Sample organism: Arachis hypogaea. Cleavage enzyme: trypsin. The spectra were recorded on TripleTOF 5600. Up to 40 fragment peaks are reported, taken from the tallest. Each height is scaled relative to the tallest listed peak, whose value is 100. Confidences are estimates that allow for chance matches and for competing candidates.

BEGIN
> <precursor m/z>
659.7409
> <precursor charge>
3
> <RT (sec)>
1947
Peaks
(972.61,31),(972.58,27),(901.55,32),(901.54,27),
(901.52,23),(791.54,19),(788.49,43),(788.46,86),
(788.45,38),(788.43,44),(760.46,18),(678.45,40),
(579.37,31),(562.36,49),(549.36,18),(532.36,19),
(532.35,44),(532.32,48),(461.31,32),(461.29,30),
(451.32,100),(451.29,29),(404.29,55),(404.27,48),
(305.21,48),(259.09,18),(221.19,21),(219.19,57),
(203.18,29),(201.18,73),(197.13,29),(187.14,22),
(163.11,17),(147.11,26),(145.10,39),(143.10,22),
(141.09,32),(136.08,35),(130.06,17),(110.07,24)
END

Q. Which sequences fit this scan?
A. (+304.21)-VGAQQLALTLVQK(+304.21)
Reliability: confident, 99%

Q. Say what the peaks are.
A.
mz,ion
404.29,b1
451.32,y1
461.31,b2
532.35,b3
562.36,y2-NH3
579.37,y2
678.45,y3
760.46,a5
788.46,b5
791.54,y4
901.54,b6
972.58,b7

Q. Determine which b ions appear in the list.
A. b1, b2, b3, b5, b6 and b7.

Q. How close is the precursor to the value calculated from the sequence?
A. The m/z calculates to 659.7487, so the error is -11.9 ppm.

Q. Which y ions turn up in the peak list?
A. y1, y2, y3 and y4.

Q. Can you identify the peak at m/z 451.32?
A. The ion at m/z 451.32 is y1, corresponding to the last residue (K), charge 1+.